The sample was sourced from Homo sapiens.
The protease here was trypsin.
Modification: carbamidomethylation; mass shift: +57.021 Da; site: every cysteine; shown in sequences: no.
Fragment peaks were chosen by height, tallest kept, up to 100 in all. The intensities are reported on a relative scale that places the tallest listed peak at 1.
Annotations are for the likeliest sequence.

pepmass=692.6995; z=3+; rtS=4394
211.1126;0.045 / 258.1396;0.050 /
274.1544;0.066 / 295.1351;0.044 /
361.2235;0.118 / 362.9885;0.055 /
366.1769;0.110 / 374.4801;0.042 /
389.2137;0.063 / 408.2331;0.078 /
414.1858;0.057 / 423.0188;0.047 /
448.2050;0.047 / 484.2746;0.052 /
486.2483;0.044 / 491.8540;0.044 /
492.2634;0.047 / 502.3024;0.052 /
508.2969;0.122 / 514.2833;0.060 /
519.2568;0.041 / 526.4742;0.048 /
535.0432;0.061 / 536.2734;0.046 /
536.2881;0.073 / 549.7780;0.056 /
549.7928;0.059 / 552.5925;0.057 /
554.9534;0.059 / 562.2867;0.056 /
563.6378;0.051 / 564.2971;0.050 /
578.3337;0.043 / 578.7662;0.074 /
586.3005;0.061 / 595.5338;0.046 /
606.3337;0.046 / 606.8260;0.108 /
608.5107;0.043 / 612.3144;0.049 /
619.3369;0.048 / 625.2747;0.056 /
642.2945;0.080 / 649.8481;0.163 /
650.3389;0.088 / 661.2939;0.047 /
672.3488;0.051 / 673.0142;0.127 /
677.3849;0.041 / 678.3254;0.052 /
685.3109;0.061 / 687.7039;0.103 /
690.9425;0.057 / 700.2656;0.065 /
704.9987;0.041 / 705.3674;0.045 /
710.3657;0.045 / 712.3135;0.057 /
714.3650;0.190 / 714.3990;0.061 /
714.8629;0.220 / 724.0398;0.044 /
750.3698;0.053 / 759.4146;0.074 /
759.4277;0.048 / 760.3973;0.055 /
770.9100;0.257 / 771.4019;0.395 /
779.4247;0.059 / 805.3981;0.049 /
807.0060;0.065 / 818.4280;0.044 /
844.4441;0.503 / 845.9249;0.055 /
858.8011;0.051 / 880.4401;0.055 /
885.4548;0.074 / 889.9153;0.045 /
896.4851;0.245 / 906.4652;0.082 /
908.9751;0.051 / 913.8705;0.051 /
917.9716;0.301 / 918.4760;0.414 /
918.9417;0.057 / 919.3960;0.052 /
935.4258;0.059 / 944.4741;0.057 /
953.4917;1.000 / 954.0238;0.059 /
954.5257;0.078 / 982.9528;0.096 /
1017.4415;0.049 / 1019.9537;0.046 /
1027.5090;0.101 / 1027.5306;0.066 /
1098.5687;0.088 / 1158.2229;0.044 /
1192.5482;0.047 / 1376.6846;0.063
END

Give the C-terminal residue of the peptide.
The residue is lysine (K).

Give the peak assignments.
a4 = 361.22; int HDI = 366.18; b4 = 389.21; a5 = 508.30; y5-NH3 = 514.28; b5 = 536.29; y10++ = 549.78; y11++ = 606.33; y12++ = 649.85; b12-H2O++ = 650.34; y13-H2O++ = 705.37; y13++ = 714.37; y13++ isotope = 714.86; y7 = 759.43; b7-H2O = 760.40; y14++ = 770.91; y15++ = 844.44; y8 = 896.49; y16-H2O++ = 908.98; y16++ = 917.97; y16++ isotope = 918.48; y17-H2O++ = 944.47; y17++ = 953.49; y9 = 1027.53; y10 = 1098.57

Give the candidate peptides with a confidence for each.
AVAFFLESIAMHDIIAAEK (confidence 0.99)